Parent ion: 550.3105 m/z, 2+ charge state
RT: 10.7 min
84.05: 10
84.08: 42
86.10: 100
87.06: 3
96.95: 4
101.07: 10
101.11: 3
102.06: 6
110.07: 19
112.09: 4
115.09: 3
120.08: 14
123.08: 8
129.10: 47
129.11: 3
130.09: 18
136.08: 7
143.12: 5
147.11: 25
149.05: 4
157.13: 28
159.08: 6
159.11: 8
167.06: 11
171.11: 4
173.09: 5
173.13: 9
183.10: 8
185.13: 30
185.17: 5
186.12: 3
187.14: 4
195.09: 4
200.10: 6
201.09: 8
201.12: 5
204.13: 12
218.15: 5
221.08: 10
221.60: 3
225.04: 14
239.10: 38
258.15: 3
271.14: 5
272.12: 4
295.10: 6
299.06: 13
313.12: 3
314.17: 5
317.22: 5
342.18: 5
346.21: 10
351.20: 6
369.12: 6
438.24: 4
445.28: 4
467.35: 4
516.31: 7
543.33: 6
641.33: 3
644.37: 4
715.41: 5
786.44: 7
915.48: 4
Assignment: IAEAAQAVAQK 0.99
Mods: none; Theoretical neutral mass: 1098.6033 Da; Species: Nitrospira moscoviensis; Order taken from the database: I1-A2, A9-Q10
Explained peaks: 147.11 y1 | 346.21 y3 | 445.28 y4 | 516.31 y5 | 644.37 y6 | 715.41 y7 | 786.44 y8 | 915.48 y9 | 185.13 b2 | 314.17 b3 | 129.10 y1-H2O | 130.09 y1-NH3 | 258.15 y2-NH3 | 438.24 b5-H2O | 157.13 a2 | 271.14 internal-AAQ | 272.12 internal-AEA | 342.18 internal-AAQA | 84.05 imm E-H2O | 84.08 imm K-NH3 | 86.10 imm L/I | 101.07 imm Q | 101.11 imm K | 102.06 imm E

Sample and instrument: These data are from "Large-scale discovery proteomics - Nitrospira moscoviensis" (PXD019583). The sample derives from Nitrospira moscoviensis. The sample: strain: M-1; genome: NZ_CP011801.1; material: cells; medium: NOB mineral salts medium with nitrite; setting: membrane bioreactor, steady state; extract: membrane protein fraction (DDM solubilised). The proteins had been digested by trypsin. Acquisition instrument: Q Exactive.